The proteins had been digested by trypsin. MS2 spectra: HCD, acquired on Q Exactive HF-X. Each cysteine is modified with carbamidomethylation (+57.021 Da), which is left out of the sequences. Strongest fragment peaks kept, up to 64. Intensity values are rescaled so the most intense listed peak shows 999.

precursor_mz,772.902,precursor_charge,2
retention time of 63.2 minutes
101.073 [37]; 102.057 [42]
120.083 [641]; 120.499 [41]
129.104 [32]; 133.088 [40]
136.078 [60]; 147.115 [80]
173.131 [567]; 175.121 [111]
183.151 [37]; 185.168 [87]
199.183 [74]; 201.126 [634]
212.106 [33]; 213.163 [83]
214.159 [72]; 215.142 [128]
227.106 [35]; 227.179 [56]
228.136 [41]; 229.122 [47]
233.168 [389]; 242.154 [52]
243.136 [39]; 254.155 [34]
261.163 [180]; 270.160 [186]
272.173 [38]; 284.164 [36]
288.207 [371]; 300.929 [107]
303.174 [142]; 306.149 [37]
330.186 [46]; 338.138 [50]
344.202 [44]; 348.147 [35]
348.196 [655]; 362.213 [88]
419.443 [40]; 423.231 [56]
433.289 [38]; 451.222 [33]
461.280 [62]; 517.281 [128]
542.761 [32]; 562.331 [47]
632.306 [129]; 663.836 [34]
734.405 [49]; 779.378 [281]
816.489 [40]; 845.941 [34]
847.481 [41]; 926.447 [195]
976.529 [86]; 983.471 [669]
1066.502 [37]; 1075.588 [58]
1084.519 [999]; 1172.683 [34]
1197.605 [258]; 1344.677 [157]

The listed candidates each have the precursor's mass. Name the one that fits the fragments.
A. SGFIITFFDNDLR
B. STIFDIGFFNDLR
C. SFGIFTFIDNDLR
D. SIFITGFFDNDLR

Choice D (SIFITGFFDNDLR).

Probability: 99%
Peak assignments:
y9: 1084.519
y8: 983.471
b3: 348.196
imm. F: 120.083
b2: 201.126
a2: 173.131
int(IF-CO): 233.168
y2: 288.207
y6: 779.378
y10: 1197.605
y7: 926.447
int(IF): 261.163
y11: 1344.677
y5: 632.306
int(IT): 215.142
y4: 517.281
y1: 175.121
int(FIT): 362.213
b4: 461.280
b5: 562.331
int(DL): 229.122
b3-H2O: 330.186
int(FIT-H2O): 344.202
a4: 433.289
y9-H2O: 1066.502
int(TGF): 306.149
y11-H2O^2: 663.836
y9^2: 542.761